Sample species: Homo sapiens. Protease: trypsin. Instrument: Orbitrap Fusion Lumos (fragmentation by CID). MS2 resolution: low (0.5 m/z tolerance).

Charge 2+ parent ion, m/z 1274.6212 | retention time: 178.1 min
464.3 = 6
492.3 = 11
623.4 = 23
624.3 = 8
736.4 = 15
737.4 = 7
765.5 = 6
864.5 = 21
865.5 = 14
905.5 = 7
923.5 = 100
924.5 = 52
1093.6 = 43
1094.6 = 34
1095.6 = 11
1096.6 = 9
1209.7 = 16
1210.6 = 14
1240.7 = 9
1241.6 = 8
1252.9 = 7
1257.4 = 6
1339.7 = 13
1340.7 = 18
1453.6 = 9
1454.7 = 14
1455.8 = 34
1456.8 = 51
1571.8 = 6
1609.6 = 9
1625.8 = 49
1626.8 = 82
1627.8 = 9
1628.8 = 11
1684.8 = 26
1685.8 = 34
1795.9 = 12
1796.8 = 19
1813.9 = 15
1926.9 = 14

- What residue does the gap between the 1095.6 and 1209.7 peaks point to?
  The gap equals 114.1 and corresponds to asparagine (N), which has a residue mass of 114.0.

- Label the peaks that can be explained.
  464.3 (a2) | 492.3 (b2) | 623.4 (b3) | 624.3 (b3 13C) | 736.4 (b4) | 737.4 (b4 13C) | 765.5 (y7) | 864.5 (b5) | 865.5 (b5 13C) | 905.5 (y9-H2O) | 923.5 (y9) | 924.5 (y9 13C) | 1093.6 (b8) | 1094.6 (b8 13C) | 1095.6 (y11) | 1096.6 (y11 13C) | 1209.7 (y12) | 1210.6 (y12 13C) | 1240.7 (b9) | 1241.6 (b9 13C) | 1339.7 (b10) | 1453.6 (b11) | 1455.8 (y14) | 1625.8 (b13) | 1627.8 (y16) | 1628.8 (y16 13C) | 1684.8 (y17) | 1795.9 (y18-NH3)

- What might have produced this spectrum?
  (tmt)-DFMIQGGDFVNGDGTGVASIYR
ID confidence: almost certain

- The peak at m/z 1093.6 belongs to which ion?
  For m/z 1093.6, the assignment is b8: the first 8 residues (DFMIQGGD), charge 1+.

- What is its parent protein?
  Peptidyl-prolyl cis-trans isomerase H (PPIH, O43447), residues 71 to 92.

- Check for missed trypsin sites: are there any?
  No.

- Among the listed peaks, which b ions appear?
  b2, b3, b4, b5, b8, b9, b10, b11 and b13.